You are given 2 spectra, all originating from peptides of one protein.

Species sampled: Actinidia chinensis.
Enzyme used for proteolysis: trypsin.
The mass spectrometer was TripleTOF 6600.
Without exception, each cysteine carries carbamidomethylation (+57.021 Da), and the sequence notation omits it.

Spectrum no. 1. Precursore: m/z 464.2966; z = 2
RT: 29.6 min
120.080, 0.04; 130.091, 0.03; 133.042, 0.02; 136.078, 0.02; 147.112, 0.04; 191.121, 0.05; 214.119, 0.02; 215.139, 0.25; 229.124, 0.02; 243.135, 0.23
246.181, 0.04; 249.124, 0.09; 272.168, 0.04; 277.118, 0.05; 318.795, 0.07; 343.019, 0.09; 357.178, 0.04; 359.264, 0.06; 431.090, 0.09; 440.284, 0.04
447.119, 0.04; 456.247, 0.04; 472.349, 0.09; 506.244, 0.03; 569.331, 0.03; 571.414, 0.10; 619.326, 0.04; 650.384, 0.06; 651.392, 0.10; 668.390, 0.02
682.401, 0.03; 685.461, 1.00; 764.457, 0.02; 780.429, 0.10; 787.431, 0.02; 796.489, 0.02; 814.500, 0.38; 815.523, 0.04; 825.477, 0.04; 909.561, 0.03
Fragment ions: 147.11 y1, 214.12 internal NV, 215.14 a2, 243.14 b2, 246.18 y2, 357.18 b3, 359.26 y3, 440.28 internal NVLI, 456.25 b4, 472.35 y4, 569.33 b5, 571.41 y5, 682.40 b6, 685.46 y6, 764.46 b7-17, 796.49 y7-18, 814.50 y7
Assignment: LENVLIVK
Reliability: high

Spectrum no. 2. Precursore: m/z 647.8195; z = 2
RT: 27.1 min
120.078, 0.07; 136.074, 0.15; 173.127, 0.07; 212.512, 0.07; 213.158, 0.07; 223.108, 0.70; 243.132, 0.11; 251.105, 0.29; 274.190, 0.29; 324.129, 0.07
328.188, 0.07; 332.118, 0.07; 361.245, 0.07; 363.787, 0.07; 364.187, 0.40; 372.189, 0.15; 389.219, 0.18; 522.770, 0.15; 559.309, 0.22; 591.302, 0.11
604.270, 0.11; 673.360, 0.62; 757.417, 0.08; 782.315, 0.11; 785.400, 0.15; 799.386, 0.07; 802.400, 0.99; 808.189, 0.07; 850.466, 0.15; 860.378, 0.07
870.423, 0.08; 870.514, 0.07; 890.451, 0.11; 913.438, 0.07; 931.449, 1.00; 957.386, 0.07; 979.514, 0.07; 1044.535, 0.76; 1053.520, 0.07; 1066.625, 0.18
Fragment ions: 136.07 imm Y, 223.11 a2, 243.13 internal LE, 251.11 b2, 274.19 y2, 328.19 internal IDV, 364.19 b3, 372.19 y3-17, 389.22 y3, 522.77 y9^2+, 559.31 y5, 604.27 b5-18, 673.36 y6, 802.40 y7, 913.44 y8-18, 931.45 y8, 1044.54 y9
Assignment: SYLEENGIDVR
Reliability: high

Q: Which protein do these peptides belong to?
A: Xaa-Pro aminopeptidase (CEY00_Acc00967, A0A2R6S2G8).

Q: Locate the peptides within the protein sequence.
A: SYLEENGIDVR (238-248), LENVLIVK (570-577).

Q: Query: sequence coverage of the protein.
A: The protein has 651 residues and they cover 19 of them (3%).